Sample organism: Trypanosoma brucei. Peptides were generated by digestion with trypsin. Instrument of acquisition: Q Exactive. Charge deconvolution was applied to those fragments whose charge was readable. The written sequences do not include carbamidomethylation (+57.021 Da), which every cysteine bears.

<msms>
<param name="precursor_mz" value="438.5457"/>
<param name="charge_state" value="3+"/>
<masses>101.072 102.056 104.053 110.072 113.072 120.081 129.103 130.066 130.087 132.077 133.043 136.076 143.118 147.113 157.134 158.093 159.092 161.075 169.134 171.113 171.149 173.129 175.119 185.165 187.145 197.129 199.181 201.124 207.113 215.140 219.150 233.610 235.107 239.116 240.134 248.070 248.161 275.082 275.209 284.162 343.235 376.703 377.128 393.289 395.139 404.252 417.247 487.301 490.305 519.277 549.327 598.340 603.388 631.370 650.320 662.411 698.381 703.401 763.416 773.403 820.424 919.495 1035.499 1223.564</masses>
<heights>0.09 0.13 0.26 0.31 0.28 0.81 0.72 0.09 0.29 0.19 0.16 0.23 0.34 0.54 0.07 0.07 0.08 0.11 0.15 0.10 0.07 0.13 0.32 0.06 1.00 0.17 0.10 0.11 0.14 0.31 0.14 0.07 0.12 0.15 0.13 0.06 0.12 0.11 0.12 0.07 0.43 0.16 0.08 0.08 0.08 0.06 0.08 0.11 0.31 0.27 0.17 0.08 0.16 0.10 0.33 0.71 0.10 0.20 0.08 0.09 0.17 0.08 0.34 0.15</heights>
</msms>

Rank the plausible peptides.
1. CSFVGLMDEKK	99%

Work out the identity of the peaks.
147.113 → y1
275.209 → y2
404.252 → y3
519.277 → y4
650.320 → y5
820.424 → y7
919.495 → y8
248.070 → b2
395.139 → b3
129.103 → y1-H2O
130.087 → y1-NH3
377.128 → b3-H2O
133.043 → a1
102.056 → immonium E
104.053 → immonium M
120.081 → immonium F